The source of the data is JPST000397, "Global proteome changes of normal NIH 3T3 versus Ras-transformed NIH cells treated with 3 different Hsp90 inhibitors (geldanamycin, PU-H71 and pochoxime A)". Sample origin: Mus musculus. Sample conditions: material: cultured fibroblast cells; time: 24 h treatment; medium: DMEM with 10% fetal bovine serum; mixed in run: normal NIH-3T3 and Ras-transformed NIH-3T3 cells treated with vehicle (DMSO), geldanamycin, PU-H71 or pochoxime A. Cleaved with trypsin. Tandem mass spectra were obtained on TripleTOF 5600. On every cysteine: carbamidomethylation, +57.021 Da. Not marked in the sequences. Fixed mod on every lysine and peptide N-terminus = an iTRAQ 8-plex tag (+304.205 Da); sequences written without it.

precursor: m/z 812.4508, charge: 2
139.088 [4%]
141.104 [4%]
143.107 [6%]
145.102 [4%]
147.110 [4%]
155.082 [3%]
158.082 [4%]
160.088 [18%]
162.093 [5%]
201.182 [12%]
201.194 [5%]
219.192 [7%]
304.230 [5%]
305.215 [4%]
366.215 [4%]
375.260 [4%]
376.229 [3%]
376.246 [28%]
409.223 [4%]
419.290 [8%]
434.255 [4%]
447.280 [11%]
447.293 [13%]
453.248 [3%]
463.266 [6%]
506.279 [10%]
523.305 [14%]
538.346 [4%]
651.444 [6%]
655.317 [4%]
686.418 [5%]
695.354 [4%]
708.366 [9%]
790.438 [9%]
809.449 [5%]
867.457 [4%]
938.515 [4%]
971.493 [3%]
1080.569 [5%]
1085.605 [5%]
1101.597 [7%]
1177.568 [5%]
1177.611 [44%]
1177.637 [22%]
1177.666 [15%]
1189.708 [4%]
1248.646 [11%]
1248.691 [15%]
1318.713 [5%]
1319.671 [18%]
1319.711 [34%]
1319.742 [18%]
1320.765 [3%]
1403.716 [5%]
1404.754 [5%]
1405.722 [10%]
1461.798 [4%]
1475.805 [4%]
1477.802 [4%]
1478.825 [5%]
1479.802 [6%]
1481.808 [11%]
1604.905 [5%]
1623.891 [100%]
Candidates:
#1 AAPAAAAAMAPPGPR (fairly confident)
Modifications: only the fixed ones
Precursor mass error: +0.1 ppm
Matched intensity: 27%
Bond coverage: 6 of 14
Protein match: Dihydrolipoyllysine-residue acetyltransferase component of pyruvate dehydrogenase complex, mitochondrial (Dlat, Q8BMF4)
Position in protein: 392-406
Taxon: Mus musculus
Ion assignments:
mz,ion
305.22,cleaved tag
376.25,b1
409.22,y4-NH3
419.29,a2
447.29,b2
453.25,internal PAAAAA
506.28,y5-NH3
523.31,y5
686.42,b5
708.37,y7-NH3
867.46,y9
1080.57,y12
1101.60,b10
1177.61,y13
1248.65,y14